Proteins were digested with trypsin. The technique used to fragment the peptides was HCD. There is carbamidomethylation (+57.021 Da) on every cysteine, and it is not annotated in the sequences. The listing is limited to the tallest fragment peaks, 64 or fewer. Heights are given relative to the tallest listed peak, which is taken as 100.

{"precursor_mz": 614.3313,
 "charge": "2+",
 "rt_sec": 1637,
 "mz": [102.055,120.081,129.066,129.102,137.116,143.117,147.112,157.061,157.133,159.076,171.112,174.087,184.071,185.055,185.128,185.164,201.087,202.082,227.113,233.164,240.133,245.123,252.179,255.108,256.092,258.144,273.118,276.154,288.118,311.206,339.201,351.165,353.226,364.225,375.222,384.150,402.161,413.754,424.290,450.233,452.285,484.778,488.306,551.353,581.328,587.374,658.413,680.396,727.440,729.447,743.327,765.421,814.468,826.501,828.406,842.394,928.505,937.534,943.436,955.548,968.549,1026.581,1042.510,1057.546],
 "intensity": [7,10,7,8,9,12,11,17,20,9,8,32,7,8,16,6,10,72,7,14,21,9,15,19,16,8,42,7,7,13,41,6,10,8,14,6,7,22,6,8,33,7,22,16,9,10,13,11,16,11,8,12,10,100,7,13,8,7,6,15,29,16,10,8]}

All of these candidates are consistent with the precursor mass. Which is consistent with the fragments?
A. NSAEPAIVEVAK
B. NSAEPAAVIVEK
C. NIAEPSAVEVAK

Best fit: B
Ion matches (b and y): 10 for A, 14 for B and 1 for C.

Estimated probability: 99%
Peak annotations: 147.112 -> y1, 276.154 -> y2, 375.222 -> y3, 488.306 -> y4, 587.374 -> y5, 658.413 -> y6, 729.447 -> y7, 826.501 -> y8, 413.754 -> y8^2, 955.548 -> y9, 1026.581 -> y10, 202.082 -> b2, 273.118 -> b3, 402.161 -> b4, 129.102 -> y1-18, 258.144 -> y2-18, 937.534 -> y9-18, 184.071 -> b2-18, 185.055 -> b2-17, 255.108 -> b3-18, 256.092 -> b3-17, 384.150 -> b4-18, 174.087 -> a2, 245.123 -> a3, 143.117 -> int. AV-28, 159.076 -> int. SA, 171.112 -> int. AV, 201.087 -> int. AE, 240.133 -> int. PAA, 288.118 -> int. SAE, 339.201 -> int. PAAV, 452.285 -> int. PAAVI, 551.353 -> int. PAAVIV, 102.055 -> E immonium